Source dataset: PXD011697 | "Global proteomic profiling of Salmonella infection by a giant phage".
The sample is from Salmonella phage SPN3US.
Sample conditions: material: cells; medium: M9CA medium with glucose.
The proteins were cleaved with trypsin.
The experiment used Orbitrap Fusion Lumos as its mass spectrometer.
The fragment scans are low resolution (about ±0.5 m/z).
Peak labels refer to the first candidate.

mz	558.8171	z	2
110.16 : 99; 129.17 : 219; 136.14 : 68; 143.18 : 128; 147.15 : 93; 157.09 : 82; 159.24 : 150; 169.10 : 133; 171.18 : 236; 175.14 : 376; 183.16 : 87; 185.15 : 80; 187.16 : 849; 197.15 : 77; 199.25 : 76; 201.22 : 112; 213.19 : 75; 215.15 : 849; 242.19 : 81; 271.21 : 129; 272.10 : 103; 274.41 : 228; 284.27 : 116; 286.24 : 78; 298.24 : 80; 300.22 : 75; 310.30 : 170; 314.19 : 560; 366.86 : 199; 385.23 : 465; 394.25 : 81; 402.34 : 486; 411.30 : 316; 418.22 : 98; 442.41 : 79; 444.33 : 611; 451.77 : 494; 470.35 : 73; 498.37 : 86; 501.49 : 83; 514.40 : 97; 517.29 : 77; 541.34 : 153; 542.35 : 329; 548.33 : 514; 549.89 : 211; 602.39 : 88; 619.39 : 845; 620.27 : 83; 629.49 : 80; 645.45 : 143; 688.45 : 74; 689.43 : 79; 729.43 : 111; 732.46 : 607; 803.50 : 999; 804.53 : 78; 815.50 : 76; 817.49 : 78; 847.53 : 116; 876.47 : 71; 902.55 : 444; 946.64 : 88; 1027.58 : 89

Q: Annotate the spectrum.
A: 175.14 y1, 411.30 y3, 548.33 y4, 619.39 y5, 310.30 y5²⁺, 732.46 y6, 366.86 y6²⁺, 803.50 y7, 402.34 y7²⁺, 902.55 y8, 451.77 y8²⁺, 501.49 y9²⁺, 215.15 b2, 314.19 b3, 385.23 b4, 498.37 b5, 157.09 y1-H2O, 394.25 y3-NH3, 197.15 b2-H2O, 688.45 b7-H2O, 689.43 b7-NH3, 187.16 a2, 286.24 a3, 470.35 a5, 541.34 a6, 815.50 a8, 549.89 precursor-H2O²⁺, 110.16 Imm-H, 620.27 y5 isotope, 804.53 y7 isotope

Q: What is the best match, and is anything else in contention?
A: {"DVVALAHHVR": "very strong, 99%"}

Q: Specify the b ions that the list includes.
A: b2, b3, b4 and b5.

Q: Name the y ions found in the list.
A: y1, y3, y4, y5, y6, y7, y8 and y9.

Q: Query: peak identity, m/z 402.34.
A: That's y7²⁺ at m/z 402.34, in other words the last 7 residues (ALAHHVR), charge 2+.

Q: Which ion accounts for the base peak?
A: The annotation at m/z 803.50 is y7, which stands for the last 7 residues (ALAHHVR), charge 1+.